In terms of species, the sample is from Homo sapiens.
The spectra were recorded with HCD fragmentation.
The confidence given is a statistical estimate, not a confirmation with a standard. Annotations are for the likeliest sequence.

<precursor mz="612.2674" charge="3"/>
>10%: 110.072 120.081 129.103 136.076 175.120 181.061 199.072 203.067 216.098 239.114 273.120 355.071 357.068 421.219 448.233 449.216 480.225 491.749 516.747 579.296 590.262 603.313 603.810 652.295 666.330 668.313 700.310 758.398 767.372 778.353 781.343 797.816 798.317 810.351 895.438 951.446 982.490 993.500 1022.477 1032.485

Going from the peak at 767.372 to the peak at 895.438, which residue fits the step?
A gap of 128.066 fits glutamine (Q), residue mass 128.059.

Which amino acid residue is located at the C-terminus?
That is arginine (R).

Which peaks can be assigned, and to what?
175.120 y1 | 480.225 y4 | 579.296 y5 | 666.330 y6 | 767.372 y7 | 895.438 y8 | 1032.485 y9 | 516.747 y9 2+ | 590.262 y10 2+ | 700.310 y12 2+ | 810.351 y14 2+ | 216.098 b2 | 273.120 b3 | 668.313 y12-CH4SO 2+ | 778.353 y14-CH4SO 2+ | 199.072 b2-NH3 | 110.072 imm(H) | 136.076 imm(Y)

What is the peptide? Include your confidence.
SQGYGYM[+15.9949]HQTSVSSMR
Assignment confidence: near certain

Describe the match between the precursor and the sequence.
A theoretical m/z of 612.2664 puts the error at +1.6 ppm.